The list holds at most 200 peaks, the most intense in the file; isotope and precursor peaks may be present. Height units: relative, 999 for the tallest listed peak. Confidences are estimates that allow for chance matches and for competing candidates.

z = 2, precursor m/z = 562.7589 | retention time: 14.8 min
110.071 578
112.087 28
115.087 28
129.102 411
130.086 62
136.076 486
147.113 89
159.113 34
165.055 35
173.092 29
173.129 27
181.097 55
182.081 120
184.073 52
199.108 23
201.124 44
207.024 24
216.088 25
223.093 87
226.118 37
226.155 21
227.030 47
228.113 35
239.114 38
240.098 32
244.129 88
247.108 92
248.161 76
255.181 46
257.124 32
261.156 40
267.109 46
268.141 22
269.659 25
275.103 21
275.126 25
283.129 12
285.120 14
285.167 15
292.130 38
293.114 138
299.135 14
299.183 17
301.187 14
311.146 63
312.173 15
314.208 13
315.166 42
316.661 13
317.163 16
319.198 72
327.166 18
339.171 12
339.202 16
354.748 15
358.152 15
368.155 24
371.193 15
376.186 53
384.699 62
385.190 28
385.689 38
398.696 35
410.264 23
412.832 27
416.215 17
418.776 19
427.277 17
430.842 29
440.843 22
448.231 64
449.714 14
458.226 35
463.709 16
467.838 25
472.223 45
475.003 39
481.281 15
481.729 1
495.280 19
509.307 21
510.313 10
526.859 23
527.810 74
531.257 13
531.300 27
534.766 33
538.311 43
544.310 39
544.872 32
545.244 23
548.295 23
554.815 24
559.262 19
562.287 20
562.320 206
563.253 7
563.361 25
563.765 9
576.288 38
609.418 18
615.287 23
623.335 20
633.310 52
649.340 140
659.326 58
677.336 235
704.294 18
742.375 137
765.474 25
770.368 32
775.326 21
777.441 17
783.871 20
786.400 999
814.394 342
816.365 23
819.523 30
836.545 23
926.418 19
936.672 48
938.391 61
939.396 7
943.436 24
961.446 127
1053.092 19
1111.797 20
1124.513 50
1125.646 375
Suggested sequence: YQRQTHEY
Assignment confidence: 0.99
Next best: nothing close
Modified residues: none
Monoisotopic mass: 1123.5047 Da
Error: -1.3 ppm
Explained intensity: 47%
Cleavages seen: 7 of 7
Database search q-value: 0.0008
Protein's organism: Homo sapiens
Precursor neutral mass: 1123.503 Da
Annotation: Imm-H = 110.07; Imm-R-NH3 = 112.09; Imm-Y = 136.08; y_1+ = 182.08; b_2-NH3+ = 275.10; b_2+ = 292.13; y_2-H2O+ = 293.11; b_5++ = 339.17; internal THE = 368.16; b_6-H2O++ = 398.70; b_3+ = 448.23; b_7-NH3++ = 463.71; b_7++ = 472.22; a_4+ = 548.30; b_4-NH3+ = 559.26; b_4+ = 576.29; a_5+ = 649.34; b_5-H2O+ = 659.33; b_5+ = 677.34; a_6+ = 786.40; b_6+ = 814.39; y_6-NH3+ = 816.37; b_7-NH3+ = 926.42; b_7+ = 943.44; y_7+ = 961.45; prec+ = 1124.51

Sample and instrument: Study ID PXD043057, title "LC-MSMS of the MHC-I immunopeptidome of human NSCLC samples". Organism of origin: Homo sapiens. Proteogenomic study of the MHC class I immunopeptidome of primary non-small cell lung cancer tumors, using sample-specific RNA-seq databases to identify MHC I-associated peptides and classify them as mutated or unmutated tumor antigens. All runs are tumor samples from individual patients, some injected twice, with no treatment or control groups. Enzyme field: none; sample not digested. Recorded on orbitrap.